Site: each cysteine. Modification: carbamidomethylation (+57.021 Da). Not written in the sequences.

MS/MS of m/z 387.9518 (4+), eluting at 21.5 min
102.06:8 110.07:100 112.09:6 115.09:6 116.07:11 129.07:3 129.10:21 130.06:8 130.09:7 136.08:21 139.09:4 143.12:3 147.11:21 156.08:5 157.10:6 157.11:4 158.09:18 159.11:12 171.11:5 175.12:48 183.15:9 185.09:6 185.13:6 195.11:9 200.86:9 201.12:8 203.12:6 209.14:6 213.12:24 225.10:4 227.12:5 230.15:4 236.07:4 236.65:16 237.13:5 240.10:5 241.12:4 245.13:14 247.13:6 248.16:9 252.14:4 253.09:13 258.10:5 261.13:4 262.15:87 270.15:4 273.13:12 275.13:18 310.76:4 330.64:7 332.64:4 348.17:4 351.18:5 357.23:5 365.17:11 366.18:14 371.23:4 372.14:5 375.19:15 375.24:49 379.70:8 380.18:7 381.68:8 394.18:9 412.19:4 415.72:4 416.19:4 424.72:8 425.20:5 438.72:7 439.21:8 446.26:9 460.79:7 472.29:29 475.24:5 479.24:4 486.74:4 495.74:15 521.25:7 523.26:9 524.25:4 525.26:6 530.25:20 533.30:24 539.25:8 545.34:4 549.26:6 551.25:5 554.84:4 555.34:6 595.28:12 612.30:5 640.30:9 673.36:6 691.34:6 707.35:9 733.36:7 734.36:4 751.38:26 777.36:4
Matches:
* IDHHHHVNSPLSR, confident
PTMs: none; Elemental formula: C66H101N25O19; Theoretical neutral mass: 1547.7706 Da; Share of listed intensity explained: 52%; From protein: Zn(2+) transporter (ZRT3, A0A1D8PGH6); Location: 413-425; Species: Candida albicans; Observed mass: 1547.778 Da; Order not fixed by the main ion series: D2-H3
Peak annotations: 110.07 imm H; 112.09 imm R-NH3; 157.10 int. SP-CO; 157.11 y1-H2O; 158.09 y1-NH3; 175.12 y1; 185.09 int. SP; 201.12 a2; 209.14 int. HV-CO; 225.10 int. DH-CO; 236.65 y4++; 237.13 int. HV; 245.13 y2-NH3; 247.13 int. HH-CO; 253.09 int. DH; 262.15 y2; 275.13 int. HH; 348.17 b3-H2O; 351.18 int. HVN; 357.23 y3-H2O; 366.18 b3; 375.24 y3; 380.18 b6-H2O++; 412.19 int. HHH; 438.72 b7++; 472.29 y4; 479.24 y12+++; 486.74 b8-H2O++; 495.74 b8++; 530.25 b9-H2O++; 539.25 b9++; 612.30 a5; 640.30 b5; 673.36 y6; 777.36 b6

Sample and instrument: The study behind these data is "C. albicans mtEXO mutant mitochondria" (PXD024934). Species of origin: Candida albicans. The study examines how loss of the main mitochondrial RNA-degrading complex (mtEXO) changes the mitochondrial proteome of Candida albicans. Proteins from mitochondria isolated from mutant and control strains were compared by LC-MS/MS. Sample details: material: isolated mitochondria; extract: FASP trypsin digest. Digestion enzyme: trypsin. Spectra from LTQ Orbitrap Elite, fragmentation method HCD.